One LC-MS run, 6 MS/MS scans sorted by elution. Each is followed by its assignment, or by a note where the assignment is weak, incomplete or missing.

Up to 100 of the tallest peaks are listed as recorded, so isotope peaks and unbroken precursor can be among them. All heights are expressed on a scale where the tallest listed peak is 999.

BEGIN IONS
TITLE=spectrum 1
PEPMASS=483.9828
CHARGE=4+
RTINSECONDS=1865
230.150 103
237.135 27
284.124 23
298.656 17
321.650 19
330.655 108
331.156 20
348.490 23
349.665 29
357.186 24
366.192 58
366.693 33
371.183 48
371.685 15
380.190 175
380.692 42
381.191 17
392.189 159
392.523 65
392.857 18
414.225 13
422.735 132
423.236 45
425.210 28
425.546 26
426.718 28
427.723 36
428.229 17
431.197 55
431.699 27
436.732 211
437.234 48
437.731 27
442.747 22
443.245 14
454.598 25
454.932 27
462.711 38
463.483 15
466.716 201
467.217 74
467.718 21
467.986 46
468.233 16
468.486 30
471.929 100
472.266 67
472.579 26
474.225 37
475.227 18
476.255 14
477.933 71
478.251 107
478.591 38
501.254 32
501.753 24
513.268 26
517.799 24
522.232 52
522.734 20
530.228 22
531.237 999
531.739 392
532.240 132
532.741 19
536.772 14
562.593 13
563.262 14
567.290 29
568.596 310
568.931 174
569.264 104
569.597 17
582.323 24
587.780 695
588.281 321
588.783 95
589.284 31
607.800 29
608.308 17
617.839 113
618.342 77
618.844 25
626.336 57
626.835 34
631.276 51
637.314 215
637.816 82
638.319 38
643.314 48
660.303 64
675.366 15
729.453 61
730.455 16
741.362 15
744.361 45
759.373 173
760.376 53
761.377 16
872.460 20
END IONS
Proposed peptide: AEAMN(+0.98)IKIEPEETTEAR (confidence 50%)
Marked peaks:
357.186  y3-18
371.183  b7-18(2+)
371.685  b7-18(2+) iso1
380.190  b7(2+)
380.692  b7(2+) iso1
381.191  b7(2+) iso2
427.723  b8-18(2+)
431.197  internal-AMN(+0.98)I
436.732  b8(2+)
437.234  b8(2+) iso1
437.731  b8(2+) iso2
466.716  y8(2+)
467.217  y8(2+) iso1
467.718  y8(2+) iso2
472.579  y12(3+)
476.255  y4
501.254  b9(2+)
501.753  b9(2+) iso1
522.232  y9-18(2+)
522.734  y9-18(2+) iso1
531.237  y9(2+)
531.739  y9(2+) iso1
532.240  y9(2+) iso2
532.741  y9(2+) iso3
587.780  y10(2+)
588.281  y10(2+) iso1
588.783  y10(2+) iso2
589.284  y10(2+) iso3
631.276  b6
643.314  y11-17(2+)
741.362  b7-18
759.373  b7
760.376  b7 iso1
761.377  b7 iso2
872.460  b8

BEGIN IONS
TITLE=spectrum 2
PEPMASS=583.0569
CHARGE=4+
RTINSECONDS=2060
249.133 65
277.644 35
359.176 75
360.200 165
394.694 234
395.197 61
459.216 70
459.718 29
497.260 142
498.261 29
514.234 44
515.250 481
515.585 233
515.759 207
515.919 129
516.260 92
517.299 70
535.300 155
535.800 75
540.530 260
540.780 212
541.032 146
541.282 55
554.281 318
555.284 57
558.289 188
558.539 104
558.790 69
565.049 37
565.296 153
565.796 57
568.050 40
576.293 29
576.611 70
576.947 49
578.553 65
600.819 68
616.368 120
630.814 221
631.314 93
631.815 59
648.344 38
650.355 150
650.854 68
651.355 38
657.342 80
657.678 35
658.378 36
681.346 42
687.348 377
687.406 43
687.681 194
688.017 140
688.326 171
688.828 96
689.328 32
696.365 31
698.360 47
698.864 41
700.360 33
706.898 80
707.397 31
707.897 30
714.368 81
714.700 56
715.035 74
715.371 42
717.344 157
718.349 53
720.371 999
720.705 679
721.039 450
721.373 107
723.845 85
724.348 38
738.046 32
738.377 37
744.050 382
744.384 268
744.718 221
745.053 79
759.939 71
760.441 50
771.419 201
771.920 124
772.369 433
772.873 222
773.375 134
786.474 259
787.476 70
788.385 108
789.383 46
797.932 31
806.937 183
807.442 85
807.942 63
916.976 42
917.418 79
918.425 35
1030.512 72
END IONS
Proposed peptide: VAVSK(+72.02)TKPADMVIEAYGHGQR (confidence 80%); VAVSKTK(+72.02)PADMVIEAYGHGQR (confidence 10%)
Taxon: Homo sapiens
Marked peaks for the first candidate:
249.133  y4(2+)
277.644  y5(2+)
359.176  y6(2+)
360.200  y3
394.694  y7(2+)
395.197  y7(2+) iso1
459.216  y8(2+)
459.718  y8(2+) iso1
497.260  y4
498.261  y4 iso1
514.234  internal-PADMV
515.250  y14(3+)
515.585  y14(3+) iso1
515.759  y9(2+)
515.919  y14(3+) iso2
516.260  y9(2+) iso1
517.299  internal-SK(+72.02)TK
535.300  b10(2+)
535.800  b10(2+) iso1
540.530  y19(4+)
540.780  y19(4+) iso1
541.032  y19(4+) iso2
541.282  y19(4+) iso3
554.281  y5
555.284  y5 iso1
558.289  y20(4+)
558.539  y20(4+) iso1
558.790  y20(4+) iso2
565.296  y10(2+)
565.796  y10(2+) iso1
578.553  prec-18(4+)
600.819  b11(2+)
630.814  y11(2+)
631.314  y11(2+) iso1
631.815  y11(2+) iso2
650.355  b12(2+)
650.854  b12(2+) iso1
651.355  b12(2+) iso2
657.342  b18(3+)
657.678  b18(3+) iso1
658.378  b6
687.348  y18(3+)
687.681  y18(3+) iso1
688.017  y18(3+) iso2
688.326  y12(2+)
688.828  y12(2+) iso1
689.328  y12(2+) iso2
706.898  b13(2+)
707.397  b13(2+) iso1
707.897  b13(2+) iso2
717.344  y6
718.349  y6 iso1
720.371  y19(3+)
720.705  y19(3+) iso1
721.039  y19(3+) iso2
721.373  y19(3+) iso3
723.845  y13(2+)
724.348  y13(2+) iso1
744.050  y20(3+)
744.384  y20(3+) iso1
744.718  y20(3+) iso2
745.053  y20(3+) iso3
771.419  b14(2+)
771.920  b14(2+) iso1
772.369  y14(2+)
772.873  y14(2+) iso1
773.375  y14(2+) iso2
786.474  b7
787.476  b7 iso1
788.385  y7
789.383  y7 iso1
797.932  b15-18(2+)
806.937  b15(2+)
807.442  b15(2+) iso1
807.942  b15(2+) iso2
916.976  b17(2+)
917.418  y8
918.425  y8 iso1
1030.512  y9

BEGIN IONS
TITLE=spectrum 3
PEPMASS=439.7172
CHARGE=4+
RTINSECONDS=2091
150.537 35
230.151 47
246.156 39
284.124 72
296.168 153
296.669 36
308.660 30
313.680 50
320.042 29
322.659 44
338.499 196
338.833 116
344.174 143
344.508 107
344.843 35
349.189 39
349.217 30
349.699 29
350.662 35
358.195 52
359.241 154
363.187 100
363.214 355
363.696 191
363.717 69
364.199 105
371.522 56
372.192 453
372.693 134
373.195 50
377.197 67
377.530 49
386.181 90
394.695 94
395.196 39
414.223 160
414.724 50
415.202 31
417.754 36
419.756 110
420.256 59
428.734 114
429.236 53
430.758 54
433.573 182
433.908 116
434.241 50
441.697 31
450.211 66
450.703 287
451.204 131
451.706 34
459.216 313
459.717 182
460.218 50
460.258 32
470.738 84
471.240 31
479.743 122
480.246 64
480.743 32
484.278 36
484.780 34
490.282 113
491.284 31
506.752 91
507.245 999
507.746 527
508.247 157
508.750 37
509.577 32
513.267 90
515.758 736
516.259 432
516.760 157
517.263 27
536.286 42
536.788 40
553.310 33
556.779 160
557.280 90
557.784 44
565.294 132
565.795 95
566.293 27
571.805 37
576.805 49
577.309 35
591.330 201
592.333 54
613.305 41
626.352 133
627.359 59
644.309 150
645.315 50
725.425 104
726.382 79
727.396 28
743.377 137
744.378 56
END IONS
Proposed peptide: TKPADMVIEAYGHGQ(-17.03)R (confidence 70%)
Marked peaks:
230.151  b2
284.124  internal-PAD
322.659  b6(2+)
338.499  y9(3+)
338.833  y9(3+) iso1
350.662  y6(2+)
363.187  b7-18(2+)
371.522  y10(3+)
372.192  b7(2+)
372.693  b7(2+) iso1
373.195  b7(2+) iso2
386.181  y7(2+)
415.202  y11(3+)
428.734  b8(2+)
429.236  b8(2+) iso1
441.697  y8-18(2+)
450.703  y8(2+)
451.204  y8(2+) iso1
451.706  y8(2+) iso2
507.245  y9(2+)
507.746  y9(2+) iso1
508.247  y9(2+) iso2
508.750  y9(2+) iso3
509.577  y14(3+)
513.267  b5
556.779  y10(2+)
557.280  y10(2+) iso1
557.784  y10(2+) iso2
644.309  b6
645.315  b6 iso1
743.377  b7
744.378  b7 iso1

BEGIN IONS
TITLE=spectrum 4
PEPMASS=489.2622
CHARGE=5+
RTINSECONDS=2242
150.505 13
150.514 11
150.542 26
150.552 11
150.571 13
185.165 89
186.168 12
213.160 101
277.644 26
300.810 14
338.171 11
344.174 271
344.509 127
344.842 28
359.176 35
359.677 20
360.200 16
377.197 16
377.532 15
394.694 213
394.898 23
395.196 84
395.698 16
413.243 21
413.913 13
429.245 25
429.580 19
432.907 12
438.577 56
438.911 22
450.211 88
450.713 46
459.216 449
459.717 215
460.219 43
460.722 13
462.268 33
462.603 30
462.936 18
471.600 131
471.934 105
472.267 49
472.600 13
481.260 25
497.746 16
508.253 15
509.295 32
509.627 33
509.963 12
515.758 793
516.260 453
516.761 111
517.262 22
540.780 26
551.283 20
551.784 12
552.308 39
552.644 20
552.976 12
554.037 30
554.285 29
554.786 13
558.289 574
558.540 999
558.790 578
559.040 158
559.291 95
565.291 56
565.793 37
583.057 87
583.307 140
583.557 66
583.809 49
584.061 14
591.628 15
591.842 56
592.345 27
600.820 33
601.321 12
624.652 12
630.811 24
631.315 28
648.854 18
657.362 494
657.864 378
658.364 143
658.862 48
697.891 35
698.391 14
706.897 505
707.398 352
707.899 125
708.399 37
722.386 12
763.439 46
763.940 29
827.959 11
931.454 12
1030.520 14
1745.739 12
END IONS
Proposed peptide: unknown

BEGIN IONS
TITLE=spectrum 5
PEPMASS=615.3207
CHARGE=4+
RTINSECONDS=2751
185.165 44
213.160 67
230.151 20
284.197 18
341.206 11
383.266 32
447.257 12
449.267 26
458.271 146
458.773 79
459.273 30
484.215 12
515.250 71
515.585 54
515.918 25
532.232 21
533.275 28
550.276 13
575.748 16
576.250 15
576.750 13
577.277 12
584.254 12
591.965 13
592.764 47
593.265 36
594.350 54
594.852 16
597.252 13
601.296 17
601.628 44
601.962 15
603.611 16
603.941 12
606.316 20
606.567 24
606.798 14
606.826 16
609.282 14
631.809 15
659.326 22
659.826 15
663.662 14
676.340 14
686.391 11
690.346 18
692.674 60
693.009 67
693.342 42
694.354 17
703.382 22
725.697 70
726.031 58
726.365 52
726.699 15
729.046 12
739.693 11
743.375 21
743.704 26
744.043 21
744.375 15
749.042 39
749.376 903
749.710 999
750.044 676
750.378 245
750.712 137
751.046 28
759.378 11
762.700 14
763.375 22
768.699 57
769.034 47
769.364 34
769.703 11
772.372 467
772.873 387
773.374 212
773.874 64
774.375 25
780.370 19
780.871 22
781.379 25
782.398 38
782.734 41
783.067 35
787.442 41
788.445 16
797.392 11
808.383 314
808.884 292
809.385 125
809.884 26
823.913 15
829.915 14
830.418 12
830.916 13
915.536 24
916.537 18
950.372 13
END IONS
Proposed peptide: unidentified

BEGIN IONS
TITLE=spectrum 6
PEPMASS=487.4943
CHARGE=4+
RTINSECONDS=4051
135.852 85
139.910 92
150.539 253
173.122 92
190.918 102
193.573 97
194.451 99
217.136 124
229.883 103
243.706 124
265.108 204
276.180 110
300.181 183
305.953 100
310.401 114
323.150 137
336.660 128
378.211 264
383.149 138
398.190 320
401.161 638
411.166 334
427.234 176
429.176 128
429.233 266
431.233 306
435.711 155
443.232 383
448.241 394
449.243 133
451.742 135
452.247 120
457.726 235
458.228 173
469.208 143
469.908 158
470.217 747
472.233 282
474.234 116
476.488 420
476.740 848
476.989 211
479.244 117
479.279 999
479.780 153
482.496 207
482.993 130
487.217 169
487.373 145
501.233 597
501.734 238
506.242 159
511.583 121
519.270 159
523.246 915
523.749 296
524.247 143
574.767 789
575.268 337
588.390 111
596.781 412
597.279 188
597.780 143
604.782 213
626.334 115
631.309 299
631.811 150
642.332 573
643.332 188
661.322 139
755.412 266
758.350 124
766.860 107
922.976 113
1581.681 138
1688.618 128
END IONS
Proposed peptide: LM(+15.99)AVPNLFMLETVDSVK and an aluminium ion in place of three protons (+23.958 Da), position not fixed by the fragments (confidence 40%)
Marked peaks:
431.233  b4
448.241  y4
449.243  y4 iso1
457.726  y8(2+)
458.228  y8(2+) iso1
523.246  y9(2+)
523.749  y9(2+) iso1
524.247  y9(2+) iso2
596.781  y10(2+)
597.279  y10(2+) iso1
597.780  y10(2+) iso2
642.332  b6
643.332  b6 iso1
755.412  b7

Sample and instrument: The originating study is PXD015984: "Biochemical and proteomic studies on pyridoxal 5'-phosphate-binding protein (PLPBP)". Biological source: Homo sapiens. Sample conditions: treatment: DSSO cross-linking. Peptides were produced with trypsin as the protease. Instrument: Orbitrap Fusion ETD, CID.